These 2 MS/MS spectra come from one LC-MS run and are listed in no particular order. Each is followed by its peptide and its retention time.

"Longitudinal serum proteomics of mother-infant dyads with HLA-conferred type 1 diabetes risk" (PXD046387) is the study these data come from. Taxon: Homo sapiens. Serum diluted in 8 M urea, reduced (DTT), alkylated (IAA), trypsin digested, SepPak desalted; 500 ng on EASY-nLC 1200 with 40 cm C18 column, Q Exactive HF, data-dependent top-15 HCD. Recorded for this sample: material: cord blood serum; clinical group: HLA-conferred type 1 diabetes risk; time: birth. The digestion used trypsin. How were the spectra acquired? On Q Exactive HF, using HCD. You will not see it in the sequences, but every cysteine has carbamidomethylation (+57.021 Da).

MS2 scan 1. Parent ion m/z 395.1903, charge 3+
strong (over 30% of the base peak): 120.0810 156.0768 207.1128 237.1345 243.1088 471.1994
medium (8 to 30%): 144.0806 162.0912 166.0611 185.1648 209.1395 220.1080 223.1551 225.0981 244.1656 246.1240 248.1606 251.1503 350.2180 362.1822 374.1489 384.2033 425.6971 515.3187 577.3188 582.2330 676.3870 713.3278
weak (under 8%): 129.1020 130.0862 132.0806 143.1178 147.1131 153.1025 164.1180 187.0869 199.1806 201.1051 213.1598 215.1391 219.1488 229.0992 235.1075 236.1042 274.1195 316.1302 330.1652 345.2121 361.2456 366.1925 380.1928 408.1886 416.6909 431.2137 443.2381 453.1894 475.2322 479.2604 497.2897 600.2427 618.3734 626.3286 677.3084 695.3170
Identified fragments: y1 156.0768, y2 243.1088, y3 374.1489, y4 471.1994, y4++ 236.1042, y5 600.2427, y6 713.3278, y7++ 425.6971, y8++ 475.2322, b2 235.1075, y2-H2O 225.0981, y4-H2O 453.1894, y5-H2O 582.2330, y6-H2O 695.3170, y7-H2O++ 416.6909, a2 207.1128, PM-CO internal 201.1051, VH-CO internal 209.1395, HL-CO internal 223.1551, PM internal 229.0992, VH internal 237.1345, HL internal 251.1503, PMS internal 316.1302, VHL internal 350.2180, HLE-H2O internal 362.1822, HLE internal 380.1928, FVH internal 384.2033, VHLE internal 479.2604, FVHL internal 497.2897, imm. F 120.0810
Best hit: SFVHLEPMSH
Chance of being right: 0.99
Retention time: 23.0 min

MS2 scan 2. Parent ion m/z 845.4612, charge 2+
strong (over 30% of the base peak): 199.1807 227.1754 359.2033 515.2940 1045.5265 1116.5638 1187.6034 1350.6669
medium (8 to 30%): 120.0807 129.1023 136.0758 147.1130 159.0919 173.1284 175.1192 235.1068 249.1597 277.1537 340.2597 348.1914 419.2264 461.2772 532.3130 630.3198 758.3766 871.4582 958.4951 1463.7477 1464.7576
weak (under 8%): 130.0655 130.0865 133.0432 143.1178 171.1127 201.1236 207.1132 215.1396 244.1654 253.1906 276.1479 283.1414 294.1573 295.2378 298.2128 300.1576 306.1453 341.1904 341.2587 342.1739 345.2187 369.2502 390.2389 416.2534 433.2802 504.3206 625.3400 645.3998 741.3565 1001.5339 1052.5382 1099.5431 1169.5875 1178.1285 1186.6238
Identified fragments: y1 175.1192, y3 359.2033, y5 515.2940, y6 630.3198, y7 758.3766, y8 871.4582, y9 958.4951, y10 1045.5265, y11 1116.5638, y12 1187.6034, y13 1350.6669, y14 1463.7477, b2 227.1754, b3 340.2597, b6 645.3998, y3-H2O 341.1904, y3-NH3 342.1739, y7-NH3 741.3565, y11-NH3 1099.5431, y12-H2O 1169.5875, a2 199.1807, SL-CO internal 173.1284, SL internal 201.1236, YA-CO internal 207.1132, YA internal 235.1068, IY-CO internal 249.1597, IY internal 277.1537, YAA internal 306.1453, IYA internal 348.1914, LIY internal 390.2389, IYAA internal 419.2264, LIYA internal 461.2772, imm. Y 136.0758, y14 13C 1464.7576
Best hit: LLIYAASSLQS(fo)GVPSR
Chance of being right: 0.90
Retention time: 31.4 min